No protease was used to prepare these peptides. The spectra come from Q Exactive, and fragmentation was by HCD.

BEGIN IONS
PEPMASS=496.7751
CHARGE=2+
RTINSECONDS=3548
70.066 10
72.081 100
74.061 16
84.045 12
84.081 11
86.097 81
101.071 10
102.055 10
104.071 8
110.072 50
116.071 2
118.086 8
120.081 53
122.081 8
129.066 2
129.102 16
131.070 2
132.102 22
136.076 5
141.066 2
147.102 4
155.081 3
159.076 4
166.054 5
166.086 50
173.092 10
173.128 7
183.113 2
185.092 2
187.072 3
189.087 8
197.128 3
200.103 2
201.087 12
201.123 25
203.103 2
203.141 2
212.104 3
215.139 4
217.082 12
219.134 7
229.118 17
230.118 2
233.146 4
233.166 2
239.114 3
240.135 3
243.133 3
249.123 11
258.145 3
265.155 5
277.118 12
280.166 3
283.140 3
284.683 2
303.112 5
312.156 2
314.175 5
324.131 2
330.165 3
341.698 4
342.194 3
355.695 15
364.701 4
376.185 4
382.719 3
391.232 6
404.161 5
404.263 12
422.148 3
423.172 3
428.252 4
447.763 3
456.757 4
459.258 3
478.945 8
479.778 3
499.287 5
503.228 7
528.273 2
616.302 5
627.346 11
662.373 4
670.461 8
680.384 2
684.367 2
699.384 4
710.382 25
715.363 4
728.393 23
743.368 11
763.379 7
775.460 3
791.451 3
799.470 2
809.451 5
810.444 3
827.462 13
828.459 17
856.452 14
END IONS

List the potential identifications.
1) KEGIAQTVF, very strong

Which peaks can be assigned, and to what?
  166.086 y1
  265.155 y2
  258.145 b2
  428.252 b4
  499.287 b5
  627.346 b6
  314.175 b6++
  728.393 b7
  364.701 b7++
  827.462 b8
  240.135 b2-H2O
  710.382 b7-H2O
  355.695 b7-H2O++
  809.451 b8-H2O
  799.470 a8
  159.076 int EG-CO
  173.128 int TV-CO
  183.113 int TV-H2O
  187.072 int EG
  200.103 int AQ
  201.123 int TV
  72.081 imm V
  74.061 imm T
  84.045 imm E-H2O
  84.081 imm K-NH3
  86.097 imm L/I
  101.071 imm Q
  102.055 imm E
  120.081 imm F

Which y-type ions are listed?
y1 and y2.

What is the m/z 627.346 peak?
m/z 627.346 is b6: the first 6 residues (KEGIAQ), charge 1+.

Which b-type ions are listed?
b2, b4, b5, b6, b7 and b8.

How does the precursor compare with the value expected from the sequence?
Error +1.8 ppm vs. calculated m/z 496.7742.